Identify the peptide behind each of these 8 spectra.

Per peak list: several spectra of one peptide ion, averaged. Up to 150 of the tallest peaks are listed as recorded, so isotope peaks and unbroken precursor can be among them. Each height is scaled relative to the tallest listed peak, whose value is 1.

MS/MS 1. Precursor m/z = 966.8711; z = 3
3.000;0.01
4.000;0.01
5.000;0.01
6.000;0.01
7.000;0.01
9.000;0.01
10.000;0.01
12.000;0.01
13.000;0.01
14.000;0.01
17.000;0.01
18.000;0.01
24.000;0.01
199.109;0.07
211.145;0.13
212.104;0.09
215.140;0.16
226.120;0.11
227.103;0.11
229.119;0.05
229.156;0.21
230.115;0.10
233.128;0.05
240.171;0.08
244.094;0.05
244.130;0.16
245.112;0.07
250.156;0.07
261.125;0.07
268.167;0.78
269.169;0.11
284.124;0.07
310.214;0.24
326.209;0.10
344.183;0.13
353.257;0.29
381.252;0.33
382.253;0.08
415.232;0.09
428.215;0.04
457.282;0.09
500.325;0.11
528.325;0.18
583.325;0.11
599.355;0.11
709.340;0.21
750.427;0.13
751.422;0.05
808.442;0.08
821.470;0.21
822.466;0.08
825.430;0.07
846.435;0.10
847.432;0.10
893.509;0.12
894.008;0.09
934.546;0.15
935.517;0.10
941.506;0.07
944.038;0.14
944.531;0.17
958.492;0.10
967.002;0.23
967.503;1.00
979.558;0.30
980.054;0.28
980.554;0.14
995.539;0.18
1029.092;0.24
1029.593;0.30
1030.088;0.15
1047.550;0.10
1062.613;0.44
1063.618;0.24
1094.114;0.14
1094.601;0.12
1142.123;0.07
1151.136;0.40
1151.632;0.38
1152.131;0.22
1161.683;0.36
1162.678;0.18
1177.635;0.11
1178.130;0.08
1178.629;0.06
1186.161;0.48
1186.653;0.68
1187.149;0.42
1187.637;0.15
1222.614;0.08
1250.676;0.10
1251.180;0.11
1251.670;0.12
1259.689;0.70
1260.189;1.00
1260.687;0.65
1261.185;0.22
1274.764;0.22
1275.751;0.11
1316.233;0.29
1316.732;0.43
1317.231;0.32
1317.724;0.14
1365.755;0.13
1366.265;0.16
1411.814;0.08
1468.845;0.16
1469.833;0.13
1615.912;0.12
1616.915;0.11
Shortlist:
#1 APVIFANEVATGLFGHLVGAIAGGAVYRK (99%)
Peak labels: y7 at 750.427, y8 at 821.470, y9 at 934.546, y11 at 1062.613, y12 at 1161.683, y13 at 1274.764, y14 at 1411.814, y15 at 1468.845, y16 at 1615.912, y18^2+ at 893.509, y19^2+ at 944.038, y20^2+ at 979.558, y21^2+ at 1029.092, y24^2+ at 1186.161, y25^2+ at 1259.689, y26^2+ at 1316.233, y27^2+ at 1365.755, b3 at 268.167, b4 at 381.252, b5 at 528.325, b6 at 599.355, b9 at 941.506, y19-NH3^2+ at 935.517, y23-NH3^2+ at 1142.123, y24-NH3^2+ at 1177.635, y25-H2O^2+ at 1250.676, b3-H2O at 250.156, b8-NH3 at 825.430, b10-NH3 at 995.539, b23-H2O^2+ at 1094.601, a3 at 240.171, a4 at 353.257, a5 at 500.325, internal ATG-H2O at 212.104, internal EV at 229.119, internal ATG at 230.115, internal NE at 244.094, internal PVI at 310.214, internal PVIF at 457.282, b3 13C at 269.169, b4 13C at 382.253, y7 13C at 751.422, y8 13C at 822.466, y18^2+ 13C at 894.008, y19^2+ 13C at 944.531, y20^2+ 13C at 980.054, y20^2+ 13C2 at 980.554, y21^2+ 13C at 1029.593, y21^2+ 13C2 at 1030.088, y11 13C at 1063.618, y12 13C at 1162.678, y24-NH3^2+ 13C at 1178.130, y24-NH3^2+ 13C2 at 1178.629, y24^2+ 13C at 1186.653, y24^2+ 13C2 at 1187.149, y24^2+ 13C3 at 1187.637, y25-H2O^2+ 13C at 1251.180, y25-H2O^2+ 13C2 at 1251.670, y25^2+ 13C at 1260.189, y25^2+ 13C2 at 1260.687, y25^2+ 13C3 at 1261.185, y13 13C at 1275.751, y26^2+ 13C at 1316.732, y26^2+ 13C2 at 1317.231, y26^2+ 13C3 at 1317.724, y27^2+ 13C at 1366.265, y15 13C at 1469.833, y16 13C at 1616.915

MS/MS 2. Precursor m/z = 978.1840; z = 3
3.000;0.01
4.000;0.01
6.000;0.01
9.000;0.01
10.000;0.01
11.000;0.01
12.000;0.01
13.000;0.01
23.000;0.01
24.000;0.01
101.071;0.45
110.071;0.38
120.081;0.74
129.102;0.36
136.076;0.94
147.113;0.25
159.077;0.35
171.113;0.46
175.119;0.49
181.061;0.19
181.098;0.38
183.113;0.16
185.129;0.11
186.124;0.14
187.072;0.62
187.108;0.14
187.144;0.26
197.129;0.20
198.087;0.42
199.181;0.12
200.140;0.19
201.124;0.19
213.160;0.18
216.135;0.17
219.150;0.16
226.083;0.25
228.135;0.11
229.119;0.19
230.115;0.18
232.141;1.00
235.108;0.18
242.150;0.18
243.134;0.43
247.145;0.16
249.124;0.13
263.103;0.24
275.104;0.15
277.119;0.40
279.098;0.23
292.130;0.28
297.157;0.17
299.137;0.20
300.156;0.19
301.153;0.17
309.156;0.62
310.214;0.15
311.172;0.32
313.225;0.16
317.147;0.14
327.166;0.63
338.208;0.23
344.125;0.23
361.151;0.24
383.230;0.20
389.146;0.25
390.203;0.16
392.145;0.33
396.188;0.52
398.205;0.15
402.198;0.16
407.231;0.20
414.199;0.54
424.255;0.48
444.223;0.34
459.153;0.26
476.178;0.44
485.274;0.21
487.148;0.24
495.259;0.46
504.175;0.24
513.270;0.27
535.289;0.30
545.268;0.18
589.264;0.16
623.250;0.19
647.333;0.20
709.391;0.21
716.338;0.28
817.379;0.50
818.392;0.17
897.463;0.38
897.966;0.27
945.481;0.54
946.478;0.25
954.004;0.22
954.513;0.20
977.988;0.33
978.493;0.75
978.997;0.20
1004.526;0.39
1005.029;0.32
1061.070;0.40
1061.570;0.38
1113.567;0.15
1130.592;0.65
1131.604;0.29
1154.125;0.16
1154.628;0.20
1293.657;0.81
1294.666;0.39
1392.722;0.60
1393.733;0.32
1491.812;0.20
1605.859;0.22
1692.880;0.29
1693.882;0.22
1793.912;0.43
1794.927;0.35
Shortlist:
#1 DAIPTQSVLTITSNVVYGKKTGNTPDGR (99%)
Species: Escherichia coli
Peak labels: y1 at 175.119, y2 at 232.141, y4 at 444.223, y5 at 545.268, y7 at 716.338, y8 at 817.379, y9 at 945.481, y11 at 1130.592, y12 at 1293.657, y12^2+ at 647.333, y13 at 1392.722, y16 at 1692.880, y17 at 1793.912, y17^2+ at 897.463, y18^2+ at 954.004, y19^2+ at 1004.526, y20^2+ at 1061.070, y22^2+ at 1154.125, b2 at 187.072, b3 at 300.156, y11-NH3 at 1113.567, a2 at 159.077, internal TQS-H2O at 299.137, internal SNV at 301.153, internal PTQ-H2O at 309.156, internal TQS at 317.147, internal PTQ at 327.166, internal AIPT at 383.230, internal TSNV at 402.198, internal PTQS at 414.199, internal PTQSV at 513.270, imm Q at 101.071, imm Y at 136.076, y8 13C at 818.392, y17^2+ 13C at 897.966, y9 13C at 946.478, y18^2+ 13C at 954.513, y19^2+ 13C at 1005.029, y20^2+ 13C at 1061.570, y11 13C at 1131.604, y22^2+ 13C at 1154.628, y12 13C at 1294.666, y13 13C at 1393.733, y16 13C at 1693.882, y17 13C at 1794.927

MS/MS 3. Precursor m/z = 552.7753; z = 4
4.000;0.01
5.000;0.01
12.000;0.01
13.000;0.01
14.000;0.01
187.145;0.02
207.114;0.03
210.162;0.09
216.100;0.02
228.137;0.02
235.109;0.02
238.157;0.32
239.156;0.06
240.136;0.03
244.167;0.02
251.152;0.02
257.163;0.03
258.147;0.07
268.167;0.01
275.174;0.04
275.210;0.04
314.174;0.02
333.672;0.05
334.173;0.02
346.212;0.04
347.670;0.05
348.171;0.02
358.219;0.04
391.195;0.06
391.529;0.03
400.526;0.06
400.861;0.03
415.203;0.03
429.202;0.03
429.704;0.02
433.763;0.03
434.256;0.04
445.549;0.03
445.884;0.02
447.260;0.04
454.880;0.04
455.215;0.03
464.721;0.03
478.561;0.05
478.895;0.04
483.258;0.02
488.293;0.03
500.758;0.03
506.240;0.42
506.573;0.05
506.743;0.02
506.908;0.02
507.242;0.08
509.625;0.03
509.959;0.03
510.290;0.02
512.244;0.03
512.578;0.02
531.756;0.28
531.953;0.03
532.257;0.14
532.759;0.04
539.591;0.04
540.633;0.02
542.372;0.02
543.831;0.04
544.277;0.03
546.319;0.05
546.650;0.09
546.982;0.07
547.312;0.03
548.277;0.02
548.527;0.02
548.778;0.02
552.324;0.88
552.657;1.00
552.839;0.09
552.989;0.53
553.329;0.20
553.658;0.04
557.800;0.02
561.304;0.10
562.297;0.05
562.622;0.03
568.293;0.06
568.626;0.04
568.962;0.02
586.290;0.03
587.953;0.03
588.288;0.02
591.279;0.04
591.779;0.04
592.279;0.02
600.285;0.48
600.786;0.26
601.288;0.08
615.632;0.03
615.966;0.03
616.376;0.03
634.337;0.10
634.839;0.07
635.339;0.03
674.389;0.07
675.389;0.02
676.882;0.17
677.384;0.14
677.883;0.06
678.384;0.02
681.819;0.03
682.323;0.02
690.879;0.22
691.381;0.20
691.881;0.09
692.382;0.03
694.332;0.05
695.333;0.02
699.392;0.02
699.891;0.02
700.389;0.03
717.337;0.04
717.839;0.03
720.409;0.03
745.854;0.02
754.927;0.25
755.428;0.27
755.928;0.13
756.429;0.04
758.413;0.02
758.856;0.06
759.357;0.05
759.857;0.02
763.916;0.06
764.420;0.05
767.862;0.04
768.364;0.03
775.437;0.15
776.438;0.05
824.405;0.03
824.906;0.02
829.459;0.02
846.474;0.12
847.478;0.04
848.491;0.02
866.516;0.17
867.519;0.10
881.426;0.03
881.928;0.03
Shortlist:
#1 AYRDLRDGDHYATLNTAQK (99%)
Species: Escherichia coli
Peak labels: y2 at 275.174, y3 at 346.212, y4 at 447.260, y5 at 561.304, y6 at 674.389, y8 at 846.474, y15^3+ at 568.293, b2 at 235.109, b4 at 506.240, b9^2+ at 531.756, b10^2+ at 600.285, b10^3+ at 400.526, b11^2+ at 681.819, b11^3+ at 454.880, b12^2+ at 717.337, b12^3+ at 478.561, b13^2+ at 767.862, b13^3+ at 512.244, b14^2+ at 824.405, b15^2+ at 881.426, b15^3+ at 587.953, y2-H2O at 257.163, y2-NH3 at 258.147, y5-NH3 at 544.277, b10-H2O^2+ at 591.279, b13-H2O^2+ at 758.856, a2 at 207.114, precursor-H2O^4+ at 548.277, precursor-NH3^4+ at 548.527, internal NT at 216.100, internal LN at 228.137, internal NTAQ at 415.203, b10^3+ 13C at 400.861, b11^3+ 13C at 455.215, b12^3+ 13C at 478.895, b13^3+ 13C at 512.578, b9^2+ 13C at 532.257, b9^2+ 13C2 at 532.759, precursor-NH3^4+ 13C at 548.778, y15^3+ 13C at 568.626, y15^3+ 13C2 at 568.962, b15^3+ 13C at 588.288, b10-H2O^2+ 13C at 591.779, b10-H2O^2+ 13C2 at 592.279, b10^2+ 13C at 600.786, b10^2+ 13C2 at 601.288, y6 13C at 675.389, b11^2+ 13C at 682.323, b12^2+ 13C at 717.839, b13-H2O^2+ 13C at 759.357, b13-H2O^2+ 13C2 at 759.857, b13^2+ 13C at 768.364, b14^2+ 13C at 824.906, y8 13C at 847.478, y8 13C2 at 848.491, b15^2+ 13C at 881.928

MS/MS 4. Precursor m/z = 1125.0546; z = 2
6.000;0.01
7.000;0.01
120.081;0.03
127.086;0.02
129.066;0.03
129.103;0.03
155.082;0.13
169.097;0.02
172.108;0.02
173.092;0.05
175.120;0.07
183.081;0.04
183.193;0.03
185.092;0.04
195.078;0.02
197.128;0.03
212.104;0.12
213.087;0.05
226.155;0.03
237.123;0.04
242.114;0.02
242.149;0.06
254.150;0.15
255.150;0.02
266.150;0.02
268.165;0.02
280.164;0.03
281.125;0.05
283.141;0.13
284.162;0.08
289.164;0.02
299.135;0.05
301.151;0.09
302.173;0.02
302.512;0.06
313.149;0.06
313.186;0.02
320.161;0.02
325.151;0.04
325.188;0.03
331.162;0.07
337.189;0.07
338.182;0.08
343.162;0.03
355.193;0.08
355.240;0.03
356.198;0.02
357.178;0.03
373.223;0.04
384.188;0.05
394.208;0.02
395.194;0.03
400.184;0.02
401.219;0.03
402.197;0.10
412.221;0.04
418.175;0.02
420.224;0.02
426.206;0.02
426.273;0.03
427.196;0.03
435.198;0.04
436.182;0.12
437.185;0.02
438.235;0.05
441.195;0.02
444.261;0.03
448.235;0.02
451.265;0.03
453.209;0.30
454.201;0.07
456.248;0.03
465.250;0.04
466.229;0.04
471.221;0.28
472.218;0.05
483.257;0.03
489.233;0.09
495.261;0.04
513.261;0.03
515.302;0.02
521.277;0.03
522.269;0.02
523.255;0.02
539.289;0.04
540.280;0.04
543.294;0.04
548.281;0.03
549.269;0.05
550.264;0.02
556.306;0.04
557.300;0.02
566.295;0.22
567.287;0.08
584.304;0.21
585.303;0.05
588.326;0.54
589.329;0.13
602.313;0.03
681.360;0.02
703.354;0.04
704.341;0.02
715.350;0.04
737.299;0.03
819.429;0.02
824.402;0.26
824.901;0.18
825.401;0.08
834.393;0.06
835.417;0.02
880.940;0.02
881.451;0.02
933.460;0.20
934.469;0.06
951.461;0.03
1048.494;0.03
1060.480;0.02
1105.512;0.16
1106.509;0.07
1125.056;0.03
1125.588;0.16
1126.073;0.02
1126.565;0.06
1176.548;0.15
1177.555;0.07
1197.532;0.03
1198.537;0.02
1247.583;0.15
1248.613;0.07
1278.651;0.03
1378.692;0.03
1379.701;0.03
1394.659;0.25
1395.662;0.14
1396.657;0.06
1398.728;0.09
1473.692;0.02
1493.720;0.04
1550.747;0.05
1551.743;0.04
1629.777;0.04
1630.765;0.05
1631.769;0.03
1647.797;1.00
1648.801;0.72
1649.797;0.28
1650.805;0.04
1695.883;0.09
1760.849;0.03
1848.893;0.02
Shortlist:
#1 ATQTSIPGVFAAGDVMDHIYR (99%)
Species: Escherichia coli
Peak labels: y1 at 175.120, y2 at 338.182, y3 at 451.265, y4 at 588.326, y5 at 703.354, y6 at 834.393, y7 at 933.460, y8 at 1048.494, y9 at 1105.512, y10 at 1176.548, y11 at 1247.583, y12 at 1394.659, y13 at 1493.720, y14 at 1550.747, y15 at 1647.797, y15^2+ at 824.402, y16^2+ at 880.940, b2 at 173.092, b3 at 301.151, b4 at 402.197, b5 at 489.233, b6 at 602.313, y15-H2O at 1629.777, y15-NH3 at 1630.765, b2-H2O at 155.082, b3-H2O at 283.141, b4-H2O at 384.188, b5-H2O at 471.221, b6-H2O at 584.304, b7-H2O at 681.360, precursor^2+ at 1125.056, internal AG at 129.066, internal PGV at 254.150, internal IPG at 268.165, internal TSI-H2O at 284.162, internal TSI at 302.173, internal TQT-H2O at 313.149, internal TQT at 331.162, internal AGDV at 343.162, internal SIPG at 355.193, internal PGVF at 401.219, internal PGVFAA at 543.294, imm F at 120.081, internal PGV 13C at 255.150, internal SIPG 13C at 356.198, b5-H2O 13C at 472.218, b6-H2O 13C at 585.303, y4 13C at 589.329, y15^2+ 13C at 824.901, y15^2+ 13C2 at 825.401, y16^2+ 13C at 881.451, y7 13C at 934.469, y9 13C at 1106.509, y10 13C at 1177.555, y12 13C at 1395.662, y12 13C2 at 1396.657, y14 13C at 1551.743, y15-NH3 13C at 1631.769, y15 13C at 1648.801, y15 13C2 at 1649.797, y15 13C3 at 1650.805

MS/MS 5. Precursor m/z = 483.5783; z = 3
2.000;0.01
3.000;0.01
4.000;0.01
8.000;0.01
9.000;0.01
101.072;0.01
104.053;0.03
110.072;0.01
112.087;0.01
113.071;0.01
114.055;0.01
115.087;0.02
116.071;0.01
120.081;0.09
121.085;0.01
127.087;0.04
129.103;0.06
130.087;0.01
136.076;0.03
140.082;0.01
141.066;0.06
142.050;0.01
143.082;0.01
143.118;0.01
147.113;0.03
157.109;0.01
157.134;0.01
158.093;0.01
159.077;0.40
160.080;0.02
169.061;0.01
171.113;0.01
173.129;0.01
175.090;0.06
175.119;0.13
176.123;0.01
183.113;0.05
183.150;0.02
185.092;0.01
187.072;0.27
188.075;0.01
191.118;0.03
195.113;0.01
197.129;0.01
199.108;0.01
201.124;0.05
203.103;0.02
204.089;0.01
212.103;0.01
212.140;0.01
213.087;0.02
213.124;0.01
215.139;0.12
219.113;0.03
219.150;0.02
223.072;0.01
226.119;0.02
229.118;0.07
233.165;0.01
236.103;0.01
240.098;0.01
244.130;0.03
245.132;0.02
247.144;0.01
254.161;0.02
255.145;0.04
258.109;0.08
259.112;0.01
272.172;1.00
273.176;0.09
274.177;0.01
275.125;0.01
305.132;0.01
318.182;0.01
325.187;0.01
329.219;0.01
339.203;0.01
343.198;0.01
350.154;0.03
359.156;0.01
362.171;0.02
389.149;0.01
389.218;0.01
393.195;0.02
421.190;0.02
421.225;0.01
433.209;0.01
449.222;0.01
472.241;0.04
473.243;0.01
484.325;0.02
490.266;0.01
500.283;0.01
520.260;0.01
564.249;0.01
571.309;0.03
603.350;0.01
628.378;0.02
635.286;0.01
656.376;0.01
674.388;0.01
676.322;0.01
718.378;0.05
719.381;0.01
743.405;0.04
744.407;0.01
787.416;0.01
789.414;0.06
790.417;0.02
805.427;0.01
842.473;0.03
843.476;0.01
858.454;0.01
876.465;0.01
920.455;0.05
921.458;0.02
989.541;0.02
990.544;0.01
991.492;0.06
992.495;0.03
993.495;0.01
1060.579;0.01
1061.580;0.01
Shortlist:
#1 DAAMAFVDKIDPR (99%)
Peak labels: y1 at 175.119, y2 at 272.172, y4 at 500.283, y5 at 628.378, y6 at 743.405, y7 at 842.473, y8 at 989.541, y9 at 1060.579, b2 at 187.072, b3 at 258.109, b4 at 389.149, y1-H2O at 157.109, y1-NH3 at 158.093, y2-H2O at 254.161, y2-NH3 at 255.145, b2-H2O at 169.061, b3-H2O at 240.098, a2 at 159.077, internal AA-CO at 115.087, internal AA at 143.082, internal DP-CO at 185.092, internal AF-CO at 191.118, internal ID-CO at 201.124, internal DP at 213.087, internal AF at 219.113, internal FV-CO at 219.150, internal ID at 229.118, internal DK at 244.130, internal FV at 247.144, internal AFV at 318.182, internal VDK at 343.198, internal MAF at 350.154, internal FVD at 362.171, internal AMAF at 421.190, internal AFVD at 433.209, internal MAFV at 449.222, internal DKID at 472.241, internal FVDK at 490.266, imm M at 104.053, imm R-NH3 at 112.087, imm F at 120.081, imm F 13C at 121.085, a2 13C at 160.080, y1 13C at 176.123, b2 13C at 188.075, b3 13C at 259.112, y2 13C at 273.176, y2 13C2 at 274.177, internal DKID 13C at 473.243, y6 13C at 744.407, y7 13C at 843.476, y8 13C at 990.544, y9 13C at 1061.580

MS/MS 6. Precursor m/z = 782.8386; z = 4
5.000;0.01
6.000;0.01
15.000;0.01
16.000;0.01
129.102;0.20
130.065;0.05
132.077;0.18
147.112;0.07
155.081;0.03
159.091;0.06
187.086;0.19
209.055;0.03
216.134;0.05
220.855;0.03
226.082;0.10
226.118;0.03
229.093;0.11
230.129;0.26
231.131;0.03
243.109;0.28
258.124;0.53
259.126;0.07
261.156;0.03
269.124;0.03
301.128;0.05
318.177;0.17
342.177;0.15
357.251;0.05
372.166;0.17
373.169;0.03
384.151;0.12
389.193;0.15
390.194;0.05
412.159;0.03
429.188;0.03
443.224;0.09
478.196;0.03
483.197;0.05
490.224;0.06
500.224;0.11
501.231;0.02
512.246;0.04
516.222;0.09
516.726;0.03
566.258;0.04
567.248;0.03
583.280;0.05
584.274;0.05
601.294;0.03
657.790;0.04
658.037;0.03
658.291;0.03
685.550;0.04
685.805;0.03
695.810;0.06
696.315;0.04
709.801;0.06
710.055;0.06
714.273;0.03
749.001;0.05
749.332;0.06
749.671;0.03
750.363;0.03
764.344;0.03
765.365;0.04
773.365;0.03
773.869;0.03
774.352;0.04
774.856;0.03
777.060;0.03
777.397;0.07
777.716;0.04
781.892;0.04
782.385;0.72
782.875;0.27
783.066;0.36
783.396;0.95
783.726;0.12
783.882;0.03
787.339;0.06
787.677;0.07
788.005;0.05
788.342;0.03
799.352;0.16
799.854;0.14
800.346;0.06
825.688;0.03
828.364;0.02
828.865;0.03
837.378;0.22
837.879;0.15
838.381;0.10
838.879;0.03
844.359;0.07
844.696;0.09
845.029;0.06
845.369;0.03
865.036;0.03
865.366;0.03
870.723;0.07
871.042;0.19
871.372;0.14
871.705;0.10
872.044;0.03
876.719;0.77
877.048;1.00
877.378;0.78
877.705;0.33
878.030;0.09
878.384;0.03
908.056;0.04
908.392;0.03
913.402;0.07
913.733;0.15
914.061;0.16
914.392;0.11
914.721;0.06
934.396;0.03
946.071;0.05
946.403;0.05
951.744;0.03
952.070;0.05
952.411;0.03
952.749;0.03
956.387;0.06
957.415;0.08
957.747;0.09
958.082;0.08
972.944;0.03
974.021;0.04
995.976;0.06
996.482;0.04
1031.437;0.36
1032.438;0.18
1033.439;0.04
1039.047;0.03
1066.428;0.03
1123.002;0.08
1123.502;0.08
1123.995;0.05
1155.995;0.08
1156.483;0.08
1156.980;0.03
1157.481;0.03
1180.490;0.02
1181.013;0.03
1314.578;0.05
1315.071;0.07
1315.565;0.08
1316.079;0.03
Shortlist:
#1 AWNQPGN(deam)N(deam)GQDRDPWGSSKPGGNSEGN(deam)GNK (95%)
Species: Escherichia coli
Peak labels: y1 at 147.112, y2 at 261.156, y3 at 318.177, y5 at 490.224, y10 at 934.396, y11 at 1031.437, y11^2+ at 516.222, y15^2+ at 695.810, y17^2+ at 837.378, y19^2+ at 972.944, y22^2+ at 1123.002, y22^3+ at 749.001, y23^3+ at 787.339, y24^3+ at 825.688, b2 at 258.124, b3 at 372.166, b4 at 500.224, y1-H2O at 129.102, y6-H2O^2+ at 301.128, y17-H2O^2+ at 828.364, y17-NH3^2+ at 828.865, b4-NH3 at 483.197, a2 at 230.129, internal GGN at 229.093, internal WNQ at 429.188, imm W at 159.091, a2 13C at 231.131, b2 13C at 259.126, b3 13C at 373.169, b4 13C at 501.231, y11^2+ 13C at 516.726, y15^2+ 13C at 696.315, y22^3+ 13C at 749.332, y22^3+ 13C2 at 749.671, y23^3+ 13C at 787.677, y23^3+ 13C2 at 788.005, y23^3+ 13C3 at 788.342, y17^2+ 13C at 837.879, y17^2+ 13C2 at 838.381, y17^2+ 13C3 at 838.879, y11 13C at 1032.438, y11 13C2 at 1033.439, y22^2+ 13C at 1123.502, y22^2+ 13C2 at 1123.995

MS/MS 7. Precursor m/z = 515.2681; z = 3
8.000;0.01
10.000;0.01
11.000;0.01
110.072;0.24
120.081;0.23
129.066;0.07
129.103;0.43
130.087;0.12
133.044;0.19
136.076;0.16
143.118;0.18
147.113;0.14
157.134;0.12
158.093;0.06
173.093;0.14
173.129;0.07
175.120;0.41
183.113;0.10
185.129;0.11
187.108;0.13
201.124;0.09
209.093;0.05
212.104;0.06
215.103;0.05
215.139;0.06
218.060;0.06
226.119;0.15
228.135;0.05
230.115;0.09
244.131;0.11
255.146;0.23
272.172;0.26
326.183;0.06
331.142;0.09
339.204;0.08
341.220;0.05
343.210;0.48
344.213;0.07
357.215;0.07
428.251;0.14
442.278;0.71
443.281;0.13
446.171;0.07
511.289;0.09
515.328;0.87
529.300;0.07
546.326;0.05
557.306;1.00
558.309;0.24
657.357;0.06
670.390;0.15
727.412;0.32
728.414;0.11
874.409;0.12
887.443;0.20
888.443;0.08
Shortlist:
#1 DKLATQC(cam)GLDVAPR (99%)
Species: Escherichia coli
Peak labels: y1 at 175.120, y2 at 272.172, y3 at 343.210, y4 at 442.278, y5 at 557.306, y6 at 670.390, y7 at 727.412, y8 at 887.443, b2 at 244.131, b3 at 357.215, b4 at 428.251, b5 at 529.300, b6 at 657.357, b8 at 874.409, y1-NH3 at 158.093, y2-NH3 at 255.146, y3-NH3 at 326.183, b2-H2O at 226.119, b3-H2O at 339.204, b5-H2O at 511.289, internal LA-CO at 157.134, internal AT at 173.093, internal LA at 185.129, internal DV-CO at 187.108, internal TQ-H2O at 212.104, internal DV at 215.103, internal C(cam)G at 218.060, internal TQ at 230.115, internal C(cam)GL at 331.142, internal C(cam)GLD at 446.171, imm C(cam) at 133.044, y3 13C at 344.213, y4 13C at 443.281, y5 13C at 558.309, y7 13C at 728.414, y8 13C at 888.443

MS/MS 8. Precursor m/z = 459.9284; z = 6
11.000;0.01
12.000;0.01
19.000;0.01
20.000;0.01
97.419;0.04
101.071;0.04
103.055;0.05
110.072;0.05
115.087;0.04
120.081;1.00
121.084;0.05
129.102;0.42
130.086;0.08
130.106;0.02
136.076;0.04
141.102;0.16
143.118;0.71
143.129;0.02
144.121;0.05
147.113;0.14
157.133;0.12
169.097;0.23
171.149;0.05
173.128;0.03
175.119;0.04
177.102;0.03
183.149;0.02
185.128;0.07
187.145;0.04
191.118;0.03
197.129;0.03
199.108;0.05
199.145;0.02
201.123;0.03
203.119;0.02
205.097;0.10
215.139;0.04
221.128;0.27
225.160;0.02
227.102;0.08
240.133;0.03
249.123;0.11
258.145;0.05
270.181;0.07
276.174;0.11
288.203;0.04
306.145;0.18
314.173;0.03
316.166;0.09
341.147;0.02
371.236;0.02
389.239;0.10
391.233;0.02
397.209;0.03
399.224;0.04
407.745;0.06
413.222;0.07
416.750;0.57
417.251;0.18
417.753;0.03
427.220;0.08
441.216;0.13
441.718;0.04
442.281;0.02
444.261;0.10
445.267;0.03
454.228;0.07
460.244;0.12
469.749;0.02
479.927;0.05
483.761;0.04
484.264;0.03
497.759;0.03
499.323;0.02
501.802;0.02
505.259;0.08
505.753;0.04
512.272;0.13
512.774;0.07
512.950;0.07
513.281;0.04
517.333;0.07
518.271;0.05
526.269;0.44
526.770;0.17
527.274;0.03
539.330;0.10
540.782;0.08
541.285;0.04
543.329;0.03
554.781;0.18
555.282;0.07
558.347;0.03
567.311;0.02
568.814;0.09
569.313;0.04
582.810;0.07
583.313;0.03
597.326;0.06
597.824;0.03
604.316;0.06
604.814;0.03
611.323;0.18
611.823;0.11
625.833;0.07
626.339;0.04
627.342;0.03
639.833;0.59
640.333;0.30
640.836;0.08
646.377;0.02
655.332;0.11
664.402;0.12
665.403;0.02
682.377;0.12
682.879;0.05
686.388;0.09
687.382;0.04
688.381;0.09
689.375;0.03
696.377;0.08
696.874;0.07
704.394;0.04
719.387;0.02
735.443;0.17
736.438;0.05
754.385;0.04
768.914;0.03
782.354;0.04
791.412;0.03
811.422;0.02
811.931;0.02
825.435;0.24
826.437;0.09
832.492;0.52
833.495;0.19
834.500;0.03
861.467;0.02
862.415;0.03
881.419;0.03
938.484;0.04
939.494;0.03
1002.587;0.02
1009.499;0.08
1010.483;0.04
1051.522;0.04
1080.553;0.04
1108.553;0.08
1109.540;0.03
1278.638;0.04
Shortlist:
#1 AVVFDRHPEIGGLLTFGIPAFKLEK (99%)
Species: Escherichia coli
Peak labels: y1 at 147.113, y3 at 389.239, y4 at 517.333, y5 at 664.402, y6 at 735.443, y7 at 832.492, y7^2+ at 416.750, y9^2+ at 501.802, b3 at 270.181, b6 at 688.381, b7 at 825.435, b7^2+ at 413.222, b9 at 1051.522, b9^2+ at 526.269, b10^2+ at 582.810, b11^2+ at 611.323, b12^2+ at 639.833, b13^2+ at 696.377, y1-H2O at 129.102, y1-NH3 at 130.086, y2-H2O at 258.145, y4-H2O at 499.323, y7-H2O^2+ at 407.745, a2 at 143.118, internal PA-CO at 141.102, internal PA at 169.097, internal VV-CO at 171.149, internal FG-CO at 177.102, internal LT-CO at 187.145, internal LT-H2O at 197.129, internal PE-CO at 199.108, internal VV at 199.145, internal FG at 205.097, internal LT at 215.139, internal TF-CO at 221.128, internal PE at 227.102, internal TF at 249.123, internal FK at 276.174, internal TFG at 306.145, internal PAF at 316.166, internal PEIG at 397.209, internal PAFK at 444.261, internal PEIGG at 454.228, internal VFDR at 518.271, internal PEIGGL at 567.311, internal PAFKLE at 686.388, imm H at 110.072, imm F at 120.081, imm F 13C at 121.084, y1-H2O 13C at 130.106, a2 13C at 144.121, y7^2+ 13C at 417.251, y7^2+ 13C2 at 417.753, internal PAFK 13C at 445.267, b9^2+ 13C at 526.770, b9^2+ 13C2 at 527.274, b10^2+ 13C at 583.313, b11^2+ 13C at 611.823, b12^2+ 13C at 640.333, b12^2+ 13C2 at 640.836, y5 13C at 665.403, internal PAFKLE 13C at 687.382, b6 13C at 689.375, b13^2+ 13C at 696.874, y6 13C at 736.438, b7 13C at 826.437, y7 13C at 833.495, y7 13C2 at 834.500

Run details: Sampled organism(s): Escherichia coli. Precursor fragmentation: HCD.